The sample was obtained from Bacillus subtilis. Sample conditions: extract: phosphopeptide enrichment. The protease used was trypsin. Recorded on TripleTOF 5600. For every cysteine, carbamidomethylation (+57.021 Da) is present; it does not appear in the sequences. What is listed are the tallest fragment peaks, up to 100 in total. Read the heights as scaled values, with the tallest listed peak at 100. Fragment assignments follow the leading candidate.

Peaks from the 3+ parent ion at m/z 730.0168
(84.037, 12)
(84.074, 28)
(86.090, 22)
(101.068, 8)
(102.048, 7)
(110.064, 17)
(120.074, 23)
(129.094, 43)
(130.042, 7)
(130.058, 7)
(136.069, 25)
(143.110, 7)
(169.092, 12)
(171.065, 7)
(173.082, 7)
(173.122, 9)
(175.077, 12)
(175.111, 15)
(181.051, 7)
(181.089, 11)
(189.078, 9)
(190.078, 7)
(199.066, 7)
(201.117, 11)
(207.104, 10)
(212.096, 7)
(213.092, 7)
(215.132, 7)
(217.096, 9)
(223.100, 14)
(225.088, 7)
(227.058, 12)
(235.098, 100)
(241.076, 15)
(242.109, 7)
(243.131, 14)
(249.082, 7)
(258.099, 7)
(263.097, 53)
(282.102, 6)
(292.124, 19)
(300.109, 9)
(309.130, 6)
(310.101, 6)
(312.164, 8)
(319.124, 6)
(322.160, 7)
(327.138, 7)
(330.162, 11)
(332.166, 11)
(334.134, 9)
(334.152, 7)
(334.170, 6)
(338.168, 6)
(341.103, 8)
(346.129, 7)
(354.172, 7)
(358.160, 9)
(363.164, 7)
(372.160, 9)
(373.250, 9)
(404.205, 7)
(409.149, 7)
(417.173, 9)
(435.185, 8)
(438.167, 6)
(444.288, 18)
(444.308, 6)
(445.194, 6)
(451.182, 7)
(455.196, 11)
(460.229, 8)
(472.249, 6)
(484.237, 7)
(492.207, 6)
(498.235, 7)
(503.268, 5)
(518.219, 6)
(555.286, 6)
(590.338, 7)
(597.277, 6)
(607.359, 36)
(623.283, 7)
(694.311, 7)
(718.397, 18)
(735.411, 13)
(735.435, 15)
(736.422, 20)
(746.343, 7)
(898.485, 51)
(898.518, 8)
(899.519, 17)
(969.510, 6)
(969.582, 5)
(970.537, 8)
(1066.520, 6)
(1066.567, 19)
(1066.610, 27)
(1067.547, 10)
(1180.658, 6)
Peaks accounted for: y3 at 373.250 | y4 at 444.288 | y5 at 607.359 | y6 at 735.411 | y7 at 898.485 | y8 at 969.510 | y9 at 1066.567 | b2 at 263.097 | b3 at 334.134 | b4 at 435.185 | y5-NH3 at 590.338 | y6-NH3 at 718.397 | b4-H2O at 417.173 | b7-H2O at 746.343
Best match: DFATSELEDNPAYQYAVVR, 99%
Modifications: none; Chemical formula: C97H142N24O34; Calculated monoisotopic mass: 2187.0120 Da; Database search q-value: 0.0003; Organism: Bacillus subtilis; Neutral mass: 2187.029 Da